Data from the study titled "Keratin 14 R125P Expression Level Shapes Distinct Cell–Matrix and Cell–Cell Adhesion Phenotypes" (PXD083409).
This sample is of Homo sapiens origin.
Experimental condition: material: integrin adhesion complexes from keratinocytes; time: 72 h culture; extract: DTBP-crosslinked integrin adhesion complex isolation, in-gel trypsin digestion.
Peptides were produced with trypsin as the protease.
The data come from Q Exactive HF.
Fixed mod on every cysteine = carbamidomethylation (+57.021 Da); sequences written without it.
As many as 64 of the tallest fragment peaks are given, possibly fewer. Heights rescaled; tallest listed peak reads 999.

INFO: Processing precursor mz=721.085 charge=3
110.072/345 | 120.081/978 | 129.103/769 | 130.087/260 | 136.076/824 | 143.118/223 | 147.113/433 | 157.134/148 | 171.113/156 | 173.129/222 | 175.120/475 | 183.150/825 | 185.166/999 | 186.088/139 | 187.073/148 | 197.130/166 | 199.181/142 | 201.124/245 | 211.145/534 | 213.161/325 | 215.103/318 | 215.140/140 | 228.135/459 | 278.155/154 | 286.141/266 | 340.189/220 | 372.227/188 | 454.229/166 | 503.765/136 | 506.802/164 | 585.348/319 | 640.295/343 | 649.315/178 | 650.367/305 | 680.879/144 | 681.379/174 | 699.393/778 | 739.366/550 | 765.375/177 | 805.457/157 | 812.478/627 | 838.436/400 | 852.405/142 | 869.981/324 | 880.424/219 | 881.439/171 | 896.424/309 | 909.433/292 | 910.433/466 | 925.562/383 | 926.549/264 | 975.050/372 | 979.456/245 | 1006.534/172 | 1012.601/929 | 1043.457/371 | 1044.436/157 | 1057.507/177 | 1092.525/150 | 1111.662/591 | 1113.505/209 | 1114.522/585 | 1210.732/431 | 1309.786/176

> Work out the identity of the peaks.
129.103 y1-H2O, 130.087 y1-NH3, 147.113 y1, 185.166 a2, 201.124 y2-NH3, 213.161 b2, 286.141 internal-GEV, 340.189 internal-PLE, 372.227 y4, 454.229 internal-PLEN, 506.802 y10²⁺, 585.348 y6, 640.295 internal-PLENGE, 650.367 y19³⁺, 699.393 y7, 805.457 y16²⁺, 812.478 y8, 869.981 y17²⁺, 925.562 y9, 975.050 y19²⁺, 1012.601 y10, 1111.662 y11, 1210.732 y12

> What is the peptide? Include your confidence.
IVPLENGEVVVSLINGRPGAK
Match probability: 0.99
Runners-up: none in contention